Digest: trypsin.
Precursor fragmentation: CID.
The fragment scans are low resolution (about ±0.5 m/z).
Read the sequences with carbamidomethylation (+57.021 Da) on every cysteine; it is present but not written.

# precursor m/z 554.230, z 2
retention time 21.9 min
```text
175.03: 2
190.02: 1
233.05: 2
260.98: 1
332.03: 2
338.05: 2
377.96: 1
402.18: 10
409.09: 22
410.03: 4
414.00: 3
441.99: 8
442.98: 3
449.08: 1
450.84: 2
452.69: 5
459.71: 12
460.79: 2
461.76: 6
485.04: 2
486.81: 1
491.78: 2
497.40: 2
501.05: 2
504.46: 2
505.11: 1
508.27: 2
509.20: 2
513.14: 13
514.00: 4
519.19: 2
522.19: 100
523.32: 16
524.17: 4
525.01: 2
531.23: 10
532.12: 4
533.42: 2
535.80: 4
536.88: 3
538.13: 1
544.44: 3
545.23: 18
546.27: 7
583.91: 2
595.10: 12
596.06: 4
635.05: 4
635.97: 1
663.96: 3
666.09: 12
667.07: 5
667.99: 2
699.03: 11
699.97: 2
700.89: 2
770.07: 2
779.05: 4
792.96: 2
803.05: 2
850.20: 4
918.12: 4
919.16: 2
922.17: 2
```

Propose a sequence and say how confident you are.
[+42.0106]-M[+15.9949]DHAADAYR
Estimated confidence: 0.99

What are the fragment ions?
y1+ at 175.03; y3+ at 409.09; y5+ at 595.10; y6+ at 666.09; y7++ at 402.18; y8+ at 918.12; y8++ at 459.71; b3+ at 441.99; b4+ at 513.14; b5+ at 583.91; b6+ at 699.03; a3+ at 414.00; prec-H2O++ at 545.23; y3+ isotope at 410.03; b3+ isotope at 442.98; b4+ isotope at 514.00; y5+ isotope at 596.06; y6+ isotope at 667.07; b6+ isotope at 699.97; y8+ isotope at 919.16

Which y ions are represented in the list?
y1, y3, y5, y6, y7 and y8.